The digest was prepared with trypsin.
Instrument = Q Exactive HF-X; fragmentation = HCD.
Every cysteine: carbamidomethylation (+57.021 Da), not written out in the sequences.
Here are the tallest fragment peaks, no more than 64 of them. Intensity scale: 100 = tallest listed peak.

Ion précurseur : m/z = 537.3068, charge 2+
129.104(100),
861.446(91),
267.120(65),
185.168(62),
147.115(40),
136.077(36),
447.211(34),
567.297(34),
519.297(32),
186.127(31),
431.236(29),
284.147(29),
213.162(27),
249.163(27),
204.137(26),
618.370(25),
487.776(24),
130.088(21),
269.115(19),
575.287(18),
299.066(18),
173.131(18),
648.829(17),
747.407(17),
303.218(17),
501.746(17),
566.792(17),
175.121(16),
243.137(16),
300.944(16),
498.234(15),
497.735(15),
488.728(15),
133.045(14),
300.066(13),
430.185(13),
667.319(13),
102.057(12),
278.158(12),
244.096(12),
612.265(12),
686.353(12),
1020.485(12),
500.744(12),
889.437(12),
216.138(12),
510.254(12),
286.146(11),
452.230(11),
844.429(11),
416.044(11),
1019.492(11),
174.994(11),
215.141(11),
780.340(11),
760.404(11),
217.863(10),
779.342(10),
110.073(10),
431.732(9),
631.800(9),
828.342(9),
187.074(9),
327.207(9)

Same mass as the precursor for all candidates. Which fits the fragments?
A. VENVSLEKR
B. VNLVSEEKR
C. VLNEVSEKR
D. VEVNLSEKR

Answer: C

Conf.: near certain, 99%
Annotated peaks: Imm-E at 102.057 | y1 at 175.121 | a2 at 185.168 | b2 at 213.162 | y2 at 303.218 | b3 at 327.207 | y7 2+ at 431.236 | y8 2+ at 487.776 | y4 at 519.297 | y5 at 618.370 | y6 at 747.407 | y7-NH3 at 844.429 | y7 at 861.446